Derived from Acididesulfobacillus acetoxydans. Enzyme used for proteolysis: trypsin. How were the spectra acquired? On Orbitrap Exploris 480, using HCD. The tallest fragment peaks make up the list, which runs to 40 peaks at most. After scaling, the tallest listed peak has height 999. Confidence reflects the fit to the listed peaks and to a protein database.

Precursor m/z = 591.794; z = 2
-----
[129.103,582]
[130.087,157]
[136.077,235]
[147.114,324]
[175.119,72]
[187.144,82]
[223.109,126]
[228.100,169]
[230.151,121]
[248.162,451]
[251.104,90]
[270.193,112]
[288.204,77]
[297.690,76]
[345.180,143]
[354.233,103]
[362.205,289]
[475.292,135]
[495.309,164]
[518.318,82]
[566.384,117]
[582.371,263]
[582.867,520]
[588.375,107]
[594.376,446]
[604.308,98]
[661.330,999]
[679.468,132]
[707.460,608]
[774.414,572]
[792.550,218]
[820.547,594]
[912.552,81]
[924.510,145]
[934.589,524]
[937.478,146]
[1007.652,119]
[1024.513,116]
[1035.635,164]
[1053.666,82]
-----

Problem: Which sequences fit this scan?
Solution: GTSYLGNSDRL - 0.99

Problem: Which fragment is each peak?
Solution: {"136.077": "Y immonium", "228.100": "b3-H2O", "288.204": "y2", "604.308": "y5", "661.330": "y6", "774.414": "y7", "937.478": "y8", "1024.513": "y9"}
Probable second peptide in the scan: RLPQVLLNTK, 2+, precursor 591.37. Ions: y1 147.114, y2 248.162, b2 270.193, y3 362.205, y4 475.292, b4 495.309, y5 588.375, b5 594.376, b6 707.460, b7 820.547, y8 912.552, b8 934.589, b9 1035.635